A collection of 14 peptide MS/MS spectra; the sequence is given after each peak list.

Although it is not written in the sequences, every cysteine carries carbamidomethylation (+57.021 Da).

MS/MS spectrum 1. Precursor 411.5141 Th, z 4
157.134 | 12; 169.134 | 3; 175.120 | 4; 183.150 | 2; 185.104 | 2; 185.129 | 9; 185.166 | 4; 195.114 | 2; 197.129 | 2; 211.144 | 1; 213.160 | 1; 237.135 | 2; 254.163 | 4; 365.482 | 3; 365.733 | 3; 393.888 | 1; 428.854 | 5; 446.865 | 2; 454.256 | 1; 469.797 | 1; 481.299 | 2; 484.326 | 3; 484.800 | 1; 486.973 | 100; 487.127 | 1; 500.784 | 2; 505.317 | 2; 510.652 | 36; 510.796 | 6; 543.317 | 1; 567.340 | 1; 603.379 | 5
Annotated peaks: 175.120 (y1) | 484.326 (y4) | 469.797 (y8²⁺) | 505.317 (y9²⁺) | 603.379 (y11²⁺) | 486.973 (y13³⁺) | 365.482 (y13⁴⁺) | 510.652 (y14³⁺) | 185.129 (b2) | 157.134 (a2) | 169.134 (internal PV-CO) | 183.150 (internal PI-CO) | 185.166 (internal IV-CO) | 197.129 (internal PV) | 211.144 (internal PI) | 213.160 (internal IV) | 254.163 (internal PR) | 365.733 (y13⁴⁺ M+1)
Best match: IAPRPVAGQLRPIVR 99%
Error: +7.2 ppm

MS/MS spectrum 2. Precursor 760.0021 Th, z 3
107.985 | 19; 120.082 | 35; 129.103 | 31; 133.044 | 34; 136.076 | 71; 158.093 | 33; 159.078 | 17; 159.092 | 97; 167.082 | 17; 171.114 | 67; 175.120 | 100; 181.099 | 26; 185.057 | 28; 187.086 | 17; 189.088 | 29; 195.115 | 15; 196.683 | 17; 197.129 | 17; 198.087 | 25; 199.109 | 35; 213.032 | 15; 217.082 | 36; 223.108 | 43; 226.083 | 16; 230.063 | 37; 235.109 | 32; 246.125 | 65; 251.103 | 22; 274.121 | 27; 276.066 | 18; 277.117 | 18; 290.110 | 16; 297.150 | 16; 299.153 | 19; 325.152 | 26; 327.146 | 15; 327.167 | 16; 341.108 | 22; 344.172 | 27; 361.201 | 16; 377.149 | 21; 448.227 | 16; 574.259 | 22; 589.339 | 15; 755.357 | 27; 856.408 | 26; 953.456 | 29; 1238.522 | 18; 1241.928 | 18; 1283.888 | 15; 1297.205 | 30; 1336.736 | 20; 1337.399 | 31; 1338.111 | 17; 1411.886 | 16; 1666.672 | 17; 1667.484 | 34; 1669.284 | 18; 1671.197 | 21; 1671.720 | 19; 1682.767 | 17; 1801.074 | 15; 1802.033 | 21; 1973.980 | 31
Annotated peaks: 175.120 (y1) | 361.201 (y2) | 448.227 (y3) | 755.357 (y6) | 856.408 (y7) | 953.456 (y8) | 574.259 (b5) | 1238.522 (b10) | 158.093 (y1-NH3) | 344.172 (y2-NH3) | 297.150 (y4-H2O²⁺) | 199.109 (b2-NH3) | 327.167 (b3-H2O) | 377.149 (internal NDF) | 120.082 (imm F) | 133.044 (imm C(cam)) | 136.076 (imm Y) | 159.092 (imm W)
Best match: KSENDFELCDSPTGSYSWR 90%
Error: +8.8 ppm

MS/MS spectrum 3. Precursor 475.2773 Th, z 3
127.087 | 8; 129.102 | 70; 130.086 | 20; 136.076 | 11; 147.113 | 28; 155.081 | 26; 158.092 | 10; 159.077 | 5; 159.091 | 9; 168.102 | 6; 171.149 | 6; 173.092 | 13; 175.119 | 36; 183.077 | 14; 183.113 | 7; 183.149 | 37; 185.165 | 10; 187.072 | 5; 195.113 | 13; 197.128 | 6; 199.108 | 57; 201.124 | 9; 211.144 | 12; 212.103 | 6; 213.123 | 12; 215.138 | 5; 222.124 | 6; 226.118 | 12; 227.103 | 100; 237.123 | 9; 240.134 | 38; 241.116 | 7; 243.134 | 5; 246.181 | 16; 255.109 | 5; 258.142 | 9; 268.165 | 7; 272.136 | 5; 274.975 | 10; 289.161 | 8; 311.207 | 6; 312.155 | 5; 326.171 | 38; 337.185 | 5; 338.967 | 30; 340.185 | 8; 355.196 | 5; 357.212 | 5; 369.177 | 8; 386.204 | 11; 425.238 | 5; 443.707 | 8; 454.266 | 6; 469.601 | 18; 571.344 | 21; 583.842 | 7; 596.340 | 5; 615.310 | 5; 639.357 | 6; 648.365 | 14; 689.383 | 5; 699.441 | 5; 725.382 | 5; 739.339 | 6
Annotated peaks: 147.113 (y1) | 246.181 (y2) | 571.344 (y5) | 699.441 (y6) | 583.842 (y11²⁺) | 648.365 (y12²⁺) | 258.142 (b2) | 386.204 (b4) | 596.340 (b6) | 725.382 (b7) | 639.357 (b12²⁺) | 129.102 (y1-H2O) | 130.086 (y1-NH3) | 240.134 (b2-H2O) | 241.116 (b2-NH3) | 312.155 (b3-NH3) | 369.177 (b4-NH3) | 469.601 (precursor-NH3³⁺) | 226.118 (internal AGP) | 268.165 (internal GPL) | 326.171 (internal PEV) | 337.185 (internal EKP-H2O) | 340.185 (internal PLE) | 355.196 (internal EKP) | 425.238 (internal PEVV) | 454.266 (internal KPEV)
Best match: KEAGPLEKPEVVK 99%
Error: +1.3 ppm

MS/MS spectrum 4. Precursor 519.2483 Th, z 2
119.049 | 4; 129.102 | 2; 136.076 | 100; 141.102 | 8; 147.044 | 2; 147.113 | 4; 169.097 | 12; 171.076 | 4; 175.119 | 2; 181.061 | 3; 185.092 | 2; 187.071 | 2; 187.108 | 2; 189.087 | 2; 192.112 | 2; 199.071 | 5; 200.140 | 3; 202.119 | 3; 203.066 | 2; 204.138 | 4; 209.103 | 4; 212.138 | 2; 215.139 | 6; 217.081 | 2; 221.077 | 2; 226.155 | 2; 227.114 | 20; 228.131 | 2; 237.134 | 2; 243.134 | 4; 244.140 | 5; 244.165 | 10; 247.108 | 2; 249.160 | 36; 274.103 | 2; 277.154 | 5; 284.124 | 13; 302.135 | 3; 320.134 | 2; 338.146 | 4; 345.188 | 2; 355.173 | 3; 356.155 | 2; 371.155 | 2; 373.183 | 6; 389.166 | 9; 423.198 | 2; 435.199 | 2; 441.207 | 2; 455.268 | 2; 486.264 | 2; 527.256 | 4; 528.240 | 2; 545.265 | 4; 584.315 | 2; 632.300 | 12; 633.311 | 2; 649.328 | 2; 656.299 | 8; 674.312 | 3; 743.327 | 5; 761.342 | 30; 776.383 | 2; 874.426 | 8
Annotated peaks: 221.077 (y2) | 389.166 (y4) | 545.265 (y5) | 632.300 (y6) | 761.342 (y7) | 874.426 (y8) | 277.154 (b2) | 649.328 (b5) | 203.066 (y2-H2O) | 274.103 (y3-H2O) | 371.155 (y4-H2O) | 527.256 (y5-H2O) | 528.240 (y5-NH3) | 743.327 (y7-H2O) | 249.160 (a2) | 141.102 (internal PA-CO) | 169.097 (internal PA) | 187.071 (internal AD) | 189.087 (internal ES-CO) | 199.071 (internal ES-H2O) | 215.139 (internal LE-CO) | 217.081 (internal ES) | 243.134 (internal LE) | 244.140 (internal SR) | 284.124 (internal PAD) | 355.173 (internal ESR-H2O) | 373.183 (internal ESR) | 486.264 (internal LESR) | 136.076 (imm Y)
Best match: YLESRPADS 99%
Error: -0.5 ppm

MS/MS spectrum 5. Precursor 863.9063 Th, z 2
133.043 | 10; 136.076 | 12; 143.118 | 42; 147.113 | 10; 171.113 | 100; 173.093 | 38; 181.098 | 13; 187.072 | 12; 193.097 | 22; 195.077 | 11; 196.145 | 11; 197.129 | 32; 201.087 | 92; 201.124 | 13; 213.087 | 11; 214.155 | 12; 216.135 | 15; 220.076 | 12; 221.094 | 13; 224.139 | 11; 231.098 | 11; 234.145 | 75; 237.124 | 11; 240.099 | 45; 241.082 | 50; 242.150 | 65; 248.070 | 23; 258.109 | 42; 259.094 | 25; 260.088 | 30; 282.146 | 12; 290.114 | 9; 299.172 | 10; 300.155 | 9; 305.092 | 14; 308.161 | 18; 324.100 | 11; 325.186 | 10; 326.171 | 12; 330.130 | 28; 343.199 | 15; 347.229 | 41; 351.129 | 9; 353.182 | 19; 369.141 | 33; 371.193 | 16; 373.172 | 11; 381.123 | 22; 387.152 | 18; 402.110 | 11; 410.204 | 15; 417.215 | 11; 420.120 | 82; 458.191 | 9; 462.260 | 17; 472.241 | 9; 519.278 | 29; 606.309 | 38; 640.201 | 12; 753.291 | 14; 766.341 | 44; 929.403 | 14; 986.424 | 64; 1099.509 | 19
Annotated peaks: 147.113 (y1) | 234.145 (y2) | 347.229 (y3) | 462.260 (y4) | 519.278 (y5) | 606.309 (y6) | 766.341 (y7) | 929.403 (y8) | 986.424 (y9) | 1099.509 (y10) | 171.113 (b2) | 242.150 (b3) | 371.193 (b4) | 216.135 (y2-H2O) | 224.139 (b3-H2O) | 353.182 (b4-H2O) | 143.118 (a2) | 214.155 (a3) | 343.199 (a4) | 173.093 (internal AE-CO) | 193.097 (internal GY-CO) | 201.087 (internal AE) | 201.124 (internal LS) | 220.076 (internal CS-CO) | 221.094 (internal GY) | 231.098 (internal EE-CO) | 240.099 (internal EQ-H2O) | 241.082 (internal EE-H2O) | 248.070 (internal CS) | 258.109 (internal EQ) | 259.094 (internal EE) | 260.088 (internal SGD) | 299.172 (internal QIG) | 305.092 (internal CSG) | 324.100 (internal YC) | 330.130 (internal AEE) | 369.141 (internal EEQ-H2O) | 373.172 (internal SGDL) | 381.123 (internal GYC) | 387.152 (internal EEQ) | 420.120 (internal CSGD) | 458.191 (internal AEEQ) | 133.043 (imm C(cam)) | 136.076 (imm Y)
Best match: GLAEEQIGYCSGDLSK 99%
Error: +5.8 ppm

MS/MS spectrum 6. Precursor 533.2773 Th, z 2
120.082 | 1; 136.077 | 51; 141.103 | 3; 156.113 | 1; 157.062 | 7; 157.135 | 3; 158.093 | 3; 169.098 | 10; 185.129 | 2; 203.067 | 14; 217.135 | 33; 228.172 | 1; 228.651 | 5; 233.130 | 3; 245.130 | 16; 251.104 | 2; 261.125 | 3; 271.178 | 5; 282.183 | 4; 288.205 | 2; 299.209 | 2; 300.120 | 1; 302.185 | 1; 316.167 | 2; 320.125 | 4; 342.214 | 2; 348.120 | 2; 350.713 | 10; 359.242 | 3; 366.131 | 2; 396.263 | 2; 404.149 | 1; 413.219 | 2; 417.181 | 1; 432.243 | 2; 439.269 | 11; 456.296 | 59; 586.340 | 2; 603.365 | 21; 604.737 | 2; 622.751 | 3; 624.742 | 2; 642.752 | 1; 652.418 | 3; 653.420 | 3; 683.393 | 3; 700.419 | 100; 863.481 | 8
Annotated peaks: 288.205 (y2) | 359.242 (y3) | 456.296 (y4) | 228.651 (y4²⁺) | 603.365 (y5) | 302.185 (y5²⁺) | 700.419 (y6) | 350.713 (y6²⁺) | 863.481 (y7) | 432.243 (y7²⁺) | 203.067 (b2) | 366.131 (b3) | 158.093 (y1-NH3) | 271.178 (y2-NH3) | 342.214 (y3-NH3) | 439.269 (y4-NH3) | 586.340 (y5-NH3) | 683.393 (y6-NH3) | 348.120 (b3-H2O) | 141.103 (internal PA-CO) | 157.135 (internal AL-CO) | 169.098 (internal PA) | 185.129 (internal AL) | 217.135 (internal PF-CO) | 233.130 (internal YP-CO) | 245.130 (internal PF) | 261.125 (internal YP) | 282.183 (internal PAL) | 316.167 (internal FPA) | 413.219 (internal PFPA) | 120.082 (imm F) | 136.077 (imm Y)
Best match: SDYPFPALR 99%
Error: +10.3 ppm

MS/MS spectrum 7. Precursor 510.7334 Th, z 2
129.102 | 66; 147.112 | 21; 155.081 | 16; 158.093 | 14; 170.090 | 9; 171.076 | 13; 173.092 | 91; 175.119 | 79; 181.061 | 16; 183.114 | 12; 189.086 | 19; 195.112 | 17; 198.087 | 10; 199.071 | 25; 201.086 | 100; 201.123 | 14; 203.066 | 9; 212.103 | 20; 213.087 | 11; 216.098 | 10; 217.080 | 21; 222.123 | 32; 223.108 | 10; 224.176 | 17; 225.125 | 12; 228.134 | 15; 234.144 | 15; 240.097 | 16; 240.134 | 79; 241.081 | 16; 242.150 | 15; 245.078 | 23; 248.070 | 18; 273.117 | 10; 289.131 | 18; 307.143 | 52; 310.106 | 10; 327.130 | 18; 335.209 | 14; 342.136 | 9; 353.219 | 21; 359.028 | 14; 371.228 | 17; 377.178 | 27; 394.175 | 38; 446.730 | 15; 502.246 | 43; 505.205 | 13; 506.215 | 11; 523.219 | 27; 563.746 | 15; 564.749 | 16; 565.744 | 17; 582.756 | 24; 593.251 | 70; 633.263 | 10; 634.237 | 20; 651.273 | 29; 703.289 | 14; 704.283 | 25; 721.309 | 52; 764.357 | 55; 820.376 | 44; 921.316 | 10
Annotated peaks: 175.119 (y1) | 377.178 (y3) | 506.215 (y4) | 593.251 (y5) | 721.309 (y6) | 820.376 (y7) | 201.086 (b2) | 158.093 (y1-NH3) | 273.117 (y2-NH3) | 703.289 (y6-H2O) | 704.283 (y6-NH3) | 173.092 (a2)
Best match: AEVQSESDR 99%
Error: +0.3 ppm

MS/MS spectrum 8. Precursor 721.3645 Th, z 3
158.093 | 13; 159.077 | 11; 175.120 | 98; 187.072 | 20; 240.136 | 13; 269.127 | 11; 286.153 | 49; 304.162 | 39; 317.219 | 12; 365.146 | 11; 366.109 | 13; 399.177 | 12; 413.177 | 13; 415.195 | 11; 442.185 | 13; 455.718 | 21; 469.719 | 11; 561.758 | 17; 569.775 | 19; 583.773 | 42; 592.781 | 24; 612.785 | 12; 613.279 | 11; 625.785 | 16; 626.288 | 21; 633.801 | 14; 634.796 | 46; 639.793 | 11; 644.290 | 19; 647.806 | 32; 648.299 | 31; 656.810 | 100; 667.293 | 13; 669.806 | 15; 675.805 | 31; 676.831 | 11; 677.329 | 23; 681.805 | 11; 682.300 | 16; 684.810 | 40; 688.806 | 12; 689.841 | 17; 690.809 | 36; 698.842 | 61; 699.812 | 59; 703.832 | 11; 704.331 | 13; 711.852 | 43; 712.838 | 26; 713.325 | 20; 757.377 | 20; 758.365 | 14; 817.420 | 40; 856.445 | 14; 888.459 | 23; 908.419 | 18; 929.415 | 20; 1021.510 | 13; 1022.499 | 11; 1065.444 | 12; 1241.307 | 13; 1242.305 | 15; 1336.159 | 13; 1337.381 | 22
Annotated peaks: 317.219 (y3) | 908.419 (y9) | 1021.510 (y10) | 187.072 (b2) | 929.415 (b9) | 758.365 (b14²⁺) | 698.842 (b13-H2O²⁺) | 159.077 (a2)
Best match: DAVPSKSEDIVLCTGASDGIK 90%
Error: +6.7 ppm

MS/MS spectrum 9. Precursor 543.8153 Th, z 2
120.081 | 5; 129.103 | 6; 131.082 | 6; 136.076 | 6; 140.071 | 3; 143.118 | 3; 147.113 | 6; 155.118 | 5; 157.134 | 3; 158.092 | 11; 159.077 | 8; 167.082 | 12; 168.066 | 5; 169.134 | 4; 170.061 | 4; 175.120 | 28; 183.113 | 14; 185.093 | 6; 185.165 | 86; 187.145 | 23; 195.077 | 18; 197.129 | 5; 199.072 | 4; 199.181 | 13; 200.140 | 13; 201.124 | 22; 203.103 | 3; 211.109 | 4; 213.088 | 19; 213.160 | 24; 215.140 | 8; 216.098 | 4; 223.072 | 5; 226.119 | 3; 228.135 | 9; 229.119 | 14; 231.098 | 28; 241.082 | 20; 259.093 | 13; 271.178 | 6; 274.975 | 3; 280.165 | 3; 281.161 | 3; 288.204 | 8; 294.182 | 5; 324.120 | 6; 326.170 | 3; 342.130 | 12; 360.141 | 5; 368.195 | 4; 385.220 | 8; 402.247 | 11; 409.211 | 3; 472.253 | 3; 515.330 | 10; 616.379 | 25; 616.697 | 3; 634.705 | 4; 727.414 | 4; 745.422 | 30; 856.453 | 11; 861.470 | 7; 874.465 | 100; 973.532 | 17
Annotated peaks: 175.120 (y1) | 288.204 (y2) | 402.247 (y3) | 515.330 (y4) | 616.379 (y5) | 745.422 (y6) | 874.465 (y7) | 973.532 (y8) | 213.160 (b2) | 158.092 (y1-NH3) | 271.178 (y2-NH3) | 385.220 (y3-NH3) | 727.414 (y6-H2O) | 856.453 (y7-H2O) | 185.165 (a2) | 187.145 (internal TL-CO) | 197.129 (internal TL-H2O) | 200.140 (internal LN-CO) | 201.124 (internal VE-CO) | 203.103 (internal ET-CO) | 211.109 (internal VE-H2O) | 213.088 (internal ET-H2O) | 215.140 (internal TL) | 228.135 (internal LN) | 229.119 (internal VE) | 231.098 (internal ET) | 241.082 (internal EE-H2O) | 259.093 (internal EE) | 342.130 (internal EET-H2O) | 360.141 (internal EET)
Best match: IVEETLNLR 99%
Error: +7.3 ppm

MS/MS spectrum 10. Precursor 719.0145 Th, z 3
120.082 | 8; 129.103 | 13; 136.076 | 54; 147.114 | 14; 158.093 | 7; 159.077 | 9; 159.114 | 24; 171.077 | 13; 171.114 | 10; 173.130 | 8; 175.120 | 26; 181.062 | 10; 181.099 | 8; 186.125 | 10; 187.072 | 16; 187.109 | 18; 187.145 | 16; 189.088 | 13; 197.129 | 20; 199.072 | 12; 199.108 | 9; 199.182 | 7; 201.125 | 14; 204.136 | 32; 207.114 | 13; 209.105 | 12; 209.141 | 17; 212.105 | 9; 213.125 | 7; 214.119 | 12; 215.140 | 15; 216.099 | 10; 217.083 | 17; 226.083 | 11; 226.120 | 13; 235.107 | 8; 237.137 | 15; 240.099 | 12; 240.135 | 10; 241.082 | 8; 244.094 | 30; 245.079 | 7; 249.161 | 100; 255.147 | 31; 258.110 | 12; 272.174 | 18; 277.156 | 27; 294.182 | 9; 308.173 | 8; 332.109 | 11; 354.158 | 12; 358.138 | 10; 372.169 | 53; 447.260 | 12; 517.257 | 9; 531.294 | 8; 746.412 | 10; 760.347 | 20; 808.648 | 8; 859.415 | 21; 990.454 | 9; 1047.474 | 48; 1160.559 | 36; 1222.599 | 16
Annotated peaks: 147.114 (y1) | 204.136 (y2) | 447.260 (y5) | 746.412 (y8) | 235.107 (b2) | 372.169 (b3) | 129.103 (y1-H2O) | 186.125 (y2-H2O) | 187.109 (y2-NH3) | 354.158 (b3-H2O) | 207.114 (a2) | 214.119 (internal GVG) | 308.173 (internal AHV) | 120.082 (imm F) | 136.076 (imm Y)
Best match: YAHVFNMDSGTSVGELSGVGK 90%
Error: +7.7 ppm

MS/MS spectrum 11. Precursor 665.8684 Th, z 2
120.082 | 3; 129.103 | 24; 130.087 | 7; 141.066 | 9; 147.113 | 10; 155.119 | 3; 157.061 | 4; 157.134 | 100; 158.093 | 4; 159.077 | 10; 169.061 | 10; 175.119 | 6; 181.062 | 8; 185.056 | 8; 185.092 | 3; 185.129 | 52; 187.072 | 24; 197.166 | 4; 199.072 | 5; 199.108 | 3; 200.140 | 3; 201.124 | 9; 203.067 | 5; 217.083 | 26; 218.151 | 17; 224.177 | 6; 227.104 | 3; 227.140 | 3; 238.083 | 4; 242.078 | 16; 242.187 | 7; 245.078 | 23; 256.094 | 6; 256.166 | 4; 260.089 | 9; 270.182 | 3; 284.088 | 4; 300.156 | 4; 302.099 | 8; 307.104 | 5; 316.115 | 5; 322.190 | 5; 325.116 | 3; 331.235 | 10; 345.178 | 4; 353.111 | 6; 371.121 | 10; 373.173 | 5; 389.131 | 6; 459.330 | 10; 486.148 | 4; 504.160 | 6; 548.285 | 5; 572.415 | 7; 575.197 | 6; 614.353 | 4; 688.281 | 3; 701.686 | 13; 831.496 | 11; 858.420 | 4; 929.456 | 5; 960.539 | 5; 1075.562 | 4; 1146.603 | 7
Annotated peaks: 147.113 (y1) | 218.151 (y2) | 331.235 (y3) | 459.330 (y4) | 572.415 (y5) | 831.496 (y8) | 960.539 (y9) | 1075.562 (y10) | 1146.603 (y11) | 185.129 (b2) | 256.166 (b3) | 129.103 (y1-H2O) | 130.087 (y1-NH3) | 200.140 (y2-H2O) | 201.124 (y2-NH3) | 548.285 (b11-H2O²⁺) | 157.134 (a2) | 159.077 (internal AD-CO) | 185.056 (internal SD-H2O) | 187.072 (internal AD) | 203.067 (internal SD) | 217.083 (internal DE-CO) | 242.078 (internal GSD-H2O) | 242.187 (internal IK) | 245.078 (internal DE) | 260.089 (internal GSD) | 284.088 (internal DEG-H2O) | 300.156 (internal LAD) | 302.099 (internal DEG) | 316.115 (internal ADE) | 373.173 (internal GSDI) | 389.131 (internal DEGS)
Best match: ALADEGSDIKLAK 99%
Error: +6.2 ppm

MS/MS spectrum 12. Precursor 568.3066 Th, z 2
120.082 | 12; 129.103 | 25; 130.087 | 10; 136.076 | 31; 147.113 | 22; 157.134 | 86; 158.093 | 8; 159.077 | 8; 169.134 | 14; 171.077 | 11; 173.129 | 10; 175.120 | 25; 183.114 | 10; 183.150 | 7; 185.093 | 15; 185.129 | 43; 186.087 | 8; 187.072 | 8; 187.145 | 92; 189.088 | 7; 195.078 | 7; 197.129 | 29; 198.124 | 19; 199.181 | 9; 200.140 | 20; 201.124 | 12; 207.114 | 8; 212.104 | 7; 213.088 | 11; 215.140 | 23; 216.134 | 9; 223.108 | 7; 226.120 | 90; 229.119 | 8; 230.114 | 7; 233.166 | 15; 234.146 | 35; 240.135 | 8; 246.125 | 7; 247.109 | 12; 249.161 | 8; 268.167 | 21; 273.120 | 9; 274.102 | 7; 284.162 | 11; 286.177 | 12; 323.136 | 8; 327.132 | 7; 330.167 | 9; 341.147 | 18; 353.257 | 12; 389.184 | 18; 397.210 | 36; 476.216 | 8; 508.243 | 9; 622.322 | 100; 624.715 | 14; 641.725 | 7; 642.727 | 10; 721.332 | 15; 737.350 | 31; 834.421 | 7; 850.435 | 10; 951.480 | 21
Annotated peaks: 147.113 (y1) | 234.146 (y2) | 397.210 (y3) | 622.322 (y5) | 737.350 (y6) | 850.435 (y7) | 951.480 (y8) | 185.129 (b2) | 286.177 (b3) | 129.103 (y1-H2O) | 130.087 (y1-NH3) | 216.134 (y2-H2O) | 508.243 (y4-NH3) | 268.167 (b3-H2O) | 157.134 (a2) | 330.167 (internal TID) | 341.147 (internal DPQ) | 389.184 (internal PQY) | 476.216 (internal PQYS) | 136.076 (imm Y)
Best match: ALTIDPQYSK 99%
Error: +5.8 ppm

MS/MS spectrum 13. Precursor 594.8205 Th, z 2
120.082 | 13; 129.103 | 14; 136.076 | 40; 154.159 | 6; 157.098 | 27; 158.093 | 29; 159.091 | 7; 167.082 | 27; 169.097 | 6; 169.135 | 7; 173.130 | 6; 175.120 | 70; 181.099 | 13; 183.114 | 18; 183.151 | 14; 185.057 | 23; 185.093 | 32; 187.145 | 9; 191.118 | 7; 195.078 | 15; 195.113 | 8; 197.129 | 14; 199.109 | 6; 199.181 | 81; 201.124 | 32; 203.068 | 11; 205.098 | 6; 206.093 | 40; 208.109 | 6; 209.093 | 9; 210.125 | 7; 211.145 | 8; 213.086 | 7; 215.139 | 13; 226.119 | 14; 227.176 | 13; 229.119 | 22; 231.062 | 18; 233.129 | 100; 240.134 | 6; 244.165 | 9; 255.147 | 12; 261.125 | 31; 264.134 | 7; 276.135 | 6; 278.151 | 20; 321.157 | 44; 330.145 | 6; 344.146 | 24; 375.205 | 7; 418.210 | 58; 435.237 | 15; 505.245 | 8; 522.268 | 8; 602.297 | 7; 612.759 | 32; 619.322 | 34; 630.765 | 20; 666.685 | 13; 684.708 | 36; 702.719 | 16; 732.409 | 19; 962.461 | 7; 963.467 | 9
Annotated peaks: 175.120 (y1) | 435.237 (y3) | 522.268 (y4) | 619.322 (y5) | 732.409 (y6) | 962.461 (y8) | 227.176 (b2) | 158.093 (y1-NH3) | 321.157 (y2-NH3) | 418.210 (y3-NH3) | 505.245 (y4-NH3) | 602.297 (y5-NH3) | 199.181 (a2) | 344.146 (internal IDD) | 136.076 (imm Y)
Best match: IIDDIPSPYR 99%
Error: +6.6 ppm

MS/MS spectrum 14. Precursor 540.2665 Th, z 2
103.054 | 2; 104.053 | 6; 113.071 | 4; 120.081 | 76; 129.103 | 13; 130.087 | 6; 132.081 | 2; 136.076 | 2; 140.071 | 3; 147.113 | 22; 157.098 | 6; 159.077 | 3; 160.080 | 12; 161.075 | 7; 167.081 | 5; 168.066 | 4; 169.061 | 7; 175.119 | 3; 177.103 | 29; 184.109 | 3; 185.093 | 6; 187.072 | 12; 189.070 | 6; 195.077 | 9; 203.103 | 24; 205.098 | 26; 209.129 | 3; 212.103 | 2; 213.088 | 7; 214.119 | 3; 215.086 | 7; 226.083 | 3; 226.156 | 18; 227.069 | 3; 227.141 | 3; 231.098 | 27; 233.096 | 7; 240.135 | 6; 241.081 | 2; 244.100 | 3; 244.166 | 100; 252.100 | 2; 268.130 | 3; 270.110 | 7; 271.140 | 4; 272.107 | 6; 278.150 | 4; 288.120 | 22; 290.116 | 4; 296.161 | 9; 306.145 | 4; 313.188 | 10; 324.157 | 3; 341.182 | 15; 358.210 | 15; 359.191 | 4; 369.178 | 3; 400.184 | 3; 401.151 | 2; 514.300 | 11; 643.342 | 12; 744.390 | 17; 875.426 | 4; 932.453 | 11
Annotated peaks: 147.113 (y1) | 244.166 (y2) | 358.210 (y3) | 514.300 (y5) | 643.342 (y6) | 744.390 (y7) | 875.426 (y8) | 932.453 (y9) | 205.098 (b2) | 129.103 (y1-H2O) | 130.087 (y1-NH3) | 226.156 (y2-H2O) | 227.141 (y2-NH3) | 341.182 (y3-NH3) | 177.103 (a2) | 157.098 (internal GV) | 159.077 (internal EG-CO) | 161.075 (internal GM-CO) | 169.061 (internal EG-H2O) | 184.109 (internal NP-CO) | 187.072 (internal EG) | 189.070 (internal GM) | 203.103 (internal TE-CO) | 212.103 (internal NP) | 213.088 (internal TE-H2O) | 214.119 (internal VN) | 215.086 (internal MT-H2O) | 231.098 (internal TE) | 233.096 (internal MT) | 270.110 (internal TEG-H2O) | 271.140 (internal GVN) | 272.107 (internal GMT-H2O) | 288.120 (internal TEG) | 290.116 (internal GMT) | 400.184 (internal EGVN) | 104.053 (imm M) | 120.081 (imm F)
Best match: FGMTEGVNPK 99%
Error: +6.2 ppm

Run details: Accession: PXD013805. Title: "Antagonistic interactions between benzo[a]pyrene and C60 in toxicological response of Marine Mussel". Sample: Mytilus galloprovincialis. Protein cleavage by trypsin. The measurements were made on LTQ Orbitrap Velos.